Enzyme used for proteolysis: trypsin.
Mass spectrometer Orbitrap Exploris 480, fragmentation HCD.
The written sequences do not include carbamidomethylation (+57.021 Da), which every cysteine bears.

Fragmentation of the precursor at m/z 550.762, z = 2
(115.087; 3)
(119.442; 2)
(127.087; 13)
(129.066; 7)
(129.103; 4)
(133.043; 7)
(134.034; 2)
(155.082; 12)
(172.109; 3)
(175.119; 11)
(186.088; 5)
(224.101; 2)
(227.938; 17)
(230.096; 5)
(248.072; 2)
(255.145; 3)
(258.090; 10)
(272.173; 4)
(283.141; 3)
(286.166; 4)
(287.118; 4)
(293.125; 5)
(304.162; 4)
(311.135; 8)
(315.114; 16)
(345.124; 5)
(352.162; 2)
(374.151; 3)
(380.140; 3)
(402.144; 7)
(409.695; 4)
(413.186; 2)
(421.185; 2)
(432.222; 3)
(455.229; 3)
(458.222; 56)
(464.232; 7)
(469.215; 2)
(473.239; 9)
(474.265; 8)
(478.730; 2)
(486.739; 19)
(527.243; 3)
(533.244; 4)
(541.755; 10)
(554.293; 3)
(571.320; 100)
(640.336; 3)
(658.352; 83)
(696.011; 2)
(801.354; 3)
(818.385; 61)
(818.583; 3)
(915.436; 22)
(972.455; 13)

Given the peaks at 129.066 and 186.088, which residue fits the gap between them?
Gap of 57.022 observed, consistent with residue mass 57.021 for glycine (G).

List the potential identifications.
GAGPCSPGLER
ID confidence: high, 99%

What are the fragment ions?
int(GP-CO) = 127.09; b2 = 129.07; immonium C(cam) = 133.04; int(GP) = 155.08; y1 = 175.12; b3 = 186.09; int(PC-CO) = 230.10; int(CS) = 248.07; a4 = 255.15; int(PC) = 258.09; b4 = 283.14; y5++ = 286.17; y2 = 304.16; int(GPC) = 315.11; int(PCS) = 345.12; int(GPCS) = 402.14; y7++ = 409.70; y8++ = 458.22; y4 = 474.27; precursor-H2O++ = 541.76; y5-NH3 = 554.29; y5 = 571.32; y6-H2O = 640.34; y6 = 658.35; y7-NH3 = 801.35; y7 = 818.39; y8 = 915.44; y9 = 972.46

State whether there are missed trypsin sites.
Zero.

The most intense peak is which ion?
What appears at m/z 571.320 is y5, namely the last 5 residues (PGLER), charge 1+.

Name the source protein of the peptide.
Inositol-trisphosphate 3-kinase A (Itpka, Q8R071, Mus musculus), residues 15 to 25.

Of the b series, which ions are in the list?
b2, b3 and b4.